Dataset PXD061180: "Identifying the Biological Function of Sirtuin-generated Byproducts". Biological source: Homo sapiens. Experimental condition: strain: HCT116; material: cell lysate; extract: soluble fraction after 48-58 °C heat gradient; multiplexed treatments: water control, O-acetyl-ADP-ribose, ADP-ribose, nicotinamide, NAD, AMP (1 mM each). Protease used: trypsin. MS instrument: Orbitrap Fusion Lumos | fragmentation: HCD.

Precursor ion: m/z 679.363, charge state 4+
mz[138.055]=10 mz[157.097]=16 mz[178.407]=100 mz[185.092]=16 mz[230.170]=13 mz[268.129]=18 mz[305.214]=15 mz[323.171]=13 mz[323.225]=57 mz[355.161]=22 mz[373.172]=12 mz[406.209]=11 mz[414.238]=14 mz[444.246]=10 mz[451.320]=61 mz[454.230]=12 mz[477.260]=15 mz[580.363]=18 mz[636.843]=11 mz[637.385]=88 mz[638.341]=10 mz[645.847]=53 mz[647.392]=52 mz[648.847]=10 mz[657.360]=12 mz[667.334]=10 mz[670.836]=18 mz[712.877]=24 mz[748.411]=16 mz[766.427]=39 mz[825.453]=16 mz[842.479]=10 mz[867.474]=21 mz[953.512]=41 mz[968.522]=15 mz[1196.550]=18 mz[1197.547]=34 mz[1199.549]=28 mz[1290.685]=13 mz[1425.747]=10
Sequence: [TMTpro]-PSTSVPASGAHQPPQTTEGEK[TMTpro], probability 0.90
Theoretical neutral mass: 2713.4168 Da
Explained intensity: 40%
Bond coverage: 8 of 20
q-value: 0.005
Precursor neutral mass: 2713.423 Da
Peaks accounted for: 305.214 cleaved tag | 323.171 int(QPP) | 451.320 y1 | 580.363 y2 | 636.843 y9-H2O++ | 637.385 y3 | 645.847 y9++ | 648.847 b11++ | 712.877 b12++ | 748.411 y4-H2O | 766.427 y4 | 867.474 y5 | 968.522 y6 | 1290.685 y9